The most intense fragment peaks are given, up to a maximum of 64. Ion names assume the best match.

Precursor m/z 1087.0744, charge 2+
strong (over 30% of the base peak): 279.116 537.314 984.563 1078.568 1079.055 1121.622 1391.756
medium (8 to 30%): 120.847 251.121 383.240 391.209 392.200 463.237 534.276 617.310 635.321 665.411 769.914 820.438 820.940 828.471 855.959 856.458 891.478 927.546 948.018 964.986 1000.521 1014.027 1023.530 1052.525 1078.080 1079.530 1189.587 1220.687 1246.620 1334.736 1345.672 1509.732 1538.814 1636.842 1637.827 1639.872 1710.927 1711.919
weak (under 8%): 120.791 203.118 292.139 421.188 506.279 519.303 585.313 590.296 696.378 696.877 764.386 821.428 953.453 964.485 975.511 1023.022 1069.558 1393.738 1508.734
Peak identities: {"251.121": "a2+", "279.116": "b2+", "292.139": "internal PGH", "383.240": "y3+", "391.209": "internal PGHV", "392.200": "b3+", "463.237": "b4+", "506.279": "a5+", "534.276": "b5+", "537.314": "y5+", "617.310": "b6-H2O+", "635.321": "b6+", "665.411": "y6+", "696.378": "y13++", "696.877": "y13++ 13C", "764.386": "b7-H2O+", "769.914": "y14++", "820.438": "y15++", "820.940": "y15++ 13C", "828.471": "y7+", "855.959": "y16++", "856.458": "y16++ 13C", "891.478": "y17++", "927.546": "y8+", "948.018": "y18++", "953.453": "b9+", "964.485": "b18++", "964.986": "b18++ 13C", "984.563": "y9+", "1014.027": "b19++", "1052.525": "b10+", "1078.080": "parent-H2O++", "1078.568": "parent-NH3++", "1121.622": "y10+", "1189.587": "b11+", "1220.687": "y11+", "1334.736": "y12+", "1345.672": "b13+", "1391.756": "y13+", "1508.734": "b14+", "1509.732": "b14+ 13C", "1538.814": "y14+", "1636.842": "b15+", "1639.872": "y15+", "1710.927": "y16+", "1711.919": "y16+ 13C"}
Proposed sequence: FMLAATFGNVHGVYKPGHVK
Est. probability: 0.99
Modifications: none
Elemental formula: C102H153N27O24S
Calculated mass: 2172.1302 Da
Mass error: +1.8 ppm
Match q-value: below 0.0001
Protein: Fructose-bisphosphate aldolase (Amuc_0721, B2UQ23)
Residues: 202-221
Observed mass: 2172.134 Da
Order taken from the database: F1-M2, P16-G17

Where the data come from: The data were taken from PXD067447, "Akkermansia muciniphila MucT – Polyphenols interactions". The sample originates from Akkermansia muciniphila ATCC BAA-835. Recorded for this sample: strain: MucT (ATCC BAA-835); material: cells; medium: basal medium; treatment: vehicle control; time: 21 h. Proteins were cut into peptides with trypsin. Data were collected with HCD fragmentation on Orbitrap Exploris 480.